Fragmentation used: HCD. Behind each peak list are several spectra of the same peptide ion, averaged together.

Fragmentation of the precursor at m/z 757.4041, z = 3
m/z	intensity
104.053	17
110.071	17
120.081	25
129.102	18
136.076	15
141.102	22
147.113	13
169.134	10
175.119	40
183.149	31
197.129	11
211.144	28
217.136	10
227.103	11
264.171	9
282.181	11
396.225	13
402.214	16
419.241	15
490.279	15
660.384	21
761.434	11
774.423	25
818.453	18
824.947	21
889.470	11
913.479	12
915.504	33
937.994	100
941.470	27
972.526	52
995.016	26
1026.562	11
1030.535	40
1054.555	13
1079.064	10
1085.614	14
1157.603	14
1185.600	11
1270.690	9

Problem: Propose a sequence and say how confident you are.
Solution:
* LPANPETPVIMIGPGTGIAPFR with a sodium ion in place of a proton (+21.982 Da) (unlocalised) - high, 99%

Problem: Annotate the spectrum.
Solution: 104.053 -> imm M | 120.081 -> imm F | 169.134 -> internal PV-CO | 175.119 -> y(1) | 183.149 -> a(2) | 197.129 -> internal PV | 211.144 -> b(2) | 264.171 -> b(3)-H2O | 282.181 -> b(3) | 396.225 -> b(4) | 402.214 -> y(3)-NH3 | 419.241 -> y(3) | 490.279 -> y(4) | 660.384 -> y(6) | 761.434 -> y(7) | 818.453 -> y(8) | 889.470 -> y(17)++ | 913.479 -> a(9) | 915.504 -> y(9) | 937.994 -> y(18)++ | 941.470 -> b(9) | 972.526 -> y(10) | 995.016 -> y(19)++ | 1026.562 -> a(10) | 1030.535 -> y(20)++ | 1054.555 -> b(10) | 1079.064 -> y(21)++ | 1085.614 -> y(11) | 1157.603 -> a(11) | 1185.600 -> b(11)